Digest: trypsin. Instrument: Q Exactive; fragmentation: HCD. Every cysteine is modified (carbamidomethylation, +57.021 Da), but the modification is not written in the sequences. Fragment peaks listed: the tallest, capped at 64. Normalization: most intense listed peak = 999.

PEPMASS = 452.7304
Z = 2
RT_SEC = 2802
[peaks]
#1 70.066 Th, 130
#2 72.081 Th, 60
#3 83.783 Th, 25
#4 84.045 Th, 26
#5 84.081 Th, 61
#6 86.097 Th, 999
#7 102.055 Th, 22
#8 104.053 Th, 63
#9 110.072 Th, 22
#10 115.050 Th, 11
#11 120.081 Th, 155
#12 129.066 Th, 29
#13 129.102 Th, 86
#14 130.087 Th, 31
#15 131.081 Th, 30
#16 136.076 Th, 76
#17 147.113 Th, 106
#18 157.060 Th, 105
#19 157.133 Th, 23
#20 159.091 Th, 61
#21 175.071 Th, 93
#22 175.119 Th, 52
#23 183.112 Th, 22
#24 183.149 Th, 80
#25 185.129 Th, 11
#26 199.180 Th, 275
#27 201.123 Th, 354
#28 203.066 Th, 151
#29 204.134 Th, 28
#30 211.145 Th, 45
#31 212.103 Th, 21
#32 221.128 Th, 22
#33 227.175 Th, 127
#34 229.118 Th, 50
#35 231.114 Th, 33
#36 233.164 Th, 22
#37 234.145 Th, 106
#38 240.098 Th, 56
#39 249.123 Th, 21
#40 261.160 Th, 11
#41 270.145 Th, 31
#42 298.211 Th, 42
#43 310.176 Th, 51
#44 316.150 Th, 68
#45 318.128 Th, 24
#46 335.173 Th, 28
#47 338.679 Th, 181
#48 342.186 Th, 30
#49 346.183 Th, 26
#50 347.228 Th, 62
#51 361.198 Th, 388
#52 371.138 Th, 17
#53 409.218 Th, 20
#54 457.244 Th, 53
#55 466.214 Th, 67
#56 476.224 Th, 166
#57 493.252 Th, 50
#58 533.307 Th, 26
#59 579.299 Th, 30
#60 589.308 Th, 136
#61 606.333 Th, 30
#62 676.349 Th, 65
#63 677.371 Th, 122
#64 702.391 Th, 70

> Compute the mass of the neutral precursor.
Evaluating 2 × (m/z − 1.00728) gives 903.446 Da.

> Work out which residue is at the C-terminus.
The residue is arginine (R).

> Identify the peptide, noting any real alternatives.
SDLLDWR
ID confidence: 99%
Could also be: nothing close

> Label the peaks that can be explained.
y1 +R at 175.119; y2 +W at 361.198; y3 +D at 476.224; y4 +L at 589.308; y5 +L at 702.391; y6++ +D at 409.218; b2 +SD at 203.066; b3 +L at 316.150; a2 at 175.071; LL-CO internal at 199.180; DL-CO internal at 201.123; LL internal at 227.175; DL internal at 229.118; immonium L/I at 86.097; immonium W at 159.091

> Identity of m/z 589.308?
That's y4 at m/z 589.308, in other words the last 4 residues (LDWR), charge 1+.

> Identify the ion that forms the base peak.
The peak at m/z 86.097 is the ion immonium L/I, which here means the immonium ion of leucine or isoleucine.